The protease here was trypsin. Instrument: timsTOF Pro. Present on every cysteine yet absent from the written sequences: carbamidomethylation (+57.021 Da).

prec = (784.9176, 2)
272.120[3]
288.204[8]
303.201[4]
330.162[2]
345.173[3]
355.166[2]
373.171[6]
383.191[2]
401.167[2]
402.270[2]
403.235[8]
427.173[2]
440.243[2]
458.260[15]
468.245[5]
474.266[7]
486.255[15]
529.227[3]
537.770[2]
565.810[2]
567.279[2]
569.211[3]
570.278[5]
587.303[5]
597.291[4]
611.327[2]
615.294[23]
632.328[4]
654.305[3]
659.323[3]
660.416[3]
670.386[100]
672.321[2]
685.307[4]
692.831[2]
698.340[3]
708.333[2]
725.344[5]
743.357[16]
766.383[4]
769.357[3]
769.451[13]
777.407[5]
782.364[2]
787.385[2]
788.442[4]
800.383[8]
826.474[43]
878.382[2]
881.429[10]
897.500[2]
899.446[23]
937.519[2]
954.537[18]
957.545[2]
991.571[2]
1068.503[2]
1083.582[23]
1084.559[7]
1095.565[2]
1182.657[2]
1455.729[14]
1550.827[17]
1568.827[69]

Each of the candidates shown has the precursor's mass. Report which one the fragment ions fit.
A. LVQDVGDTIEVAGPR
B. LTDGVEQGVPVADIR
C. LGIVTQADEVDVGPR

B, LTDGVEQGVPVADIR.

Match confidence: 99%
Ions assigned:
y2+ 288.204
b3+ 330.162
int(TDGV) 373.171
int(PVAD) 383.191
int(DGVE) 401.167
y3+ 403.235
a5+ 458.260
b5-H2O+ 468.245
y4+ 474.266
b5+ 486.255
a6+ 587.303
b6-H2O+ 597.291
y12-H2O++ 611.327
b6+ 615.294
y6+ 670.386
b7-H2O+ 725.344
b7+ 743.357
y7+ 769.451
b8-H2O+ 782.364
b8+ 800.383
y8+ 826.474
b9-H2O+ 881.429
b9+ 899.446
y9-NH3+ 937.519
y9+ 954.537
y10+ 1083.582
b11+ 1095.565
y11+ 1182.657
y14+ 1455.729
prec+ 1568.827